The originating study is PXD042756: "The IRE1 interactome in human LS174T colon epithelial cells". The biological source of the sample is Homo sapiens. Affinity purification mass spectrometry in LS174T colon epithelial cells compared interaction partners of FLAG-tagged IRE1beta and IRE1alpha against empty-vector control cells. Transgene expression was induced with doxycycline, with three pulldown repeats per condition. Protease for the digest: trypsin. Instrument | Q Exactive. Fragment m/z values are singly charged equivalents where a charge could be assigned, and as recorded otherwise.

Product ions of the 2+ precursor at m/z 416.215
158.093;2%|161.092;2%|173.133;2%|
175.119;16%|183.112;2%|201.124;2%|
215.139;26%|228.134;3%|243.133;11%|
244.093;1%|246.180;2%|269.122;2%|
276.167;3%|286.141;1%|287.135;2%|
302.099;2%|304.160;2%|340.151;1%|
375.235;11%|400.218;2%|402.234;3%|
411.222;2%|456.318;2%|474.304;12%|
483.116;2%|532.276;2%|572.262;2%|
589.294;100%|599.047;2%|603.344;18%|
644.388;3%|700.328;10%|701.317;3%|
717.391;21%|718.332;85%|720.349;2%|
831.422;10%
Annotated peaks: 158.093: y1-NH3, 175.119: y1, 215.139: a2, 243.133: b2, 286.141: y5-H2O^2+, 287.135: y2-NH3, 302.099: internal EGD, 304.160: y2, 400.218: y3-NH3, 532.276: y4, 572.262: y5-NH3, 589.294: y5, 700.328: y6-H2O, 701.317: y6-NH3, 718.332: y6, 831.422: p
Candidates, best first:
  IEGDLER [almost certain]
PTMs: none | Theoretical neutral mass: 830.4134 Da | Explained intensity: 74% | Backbone bonds with an ion: 5 of 6 | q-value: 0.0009 | Protein match: Tropomyosin alpha-3 chain (TPM3, P06753) | Residues: 173-179 | Precursor neutral mass: 830.415 Da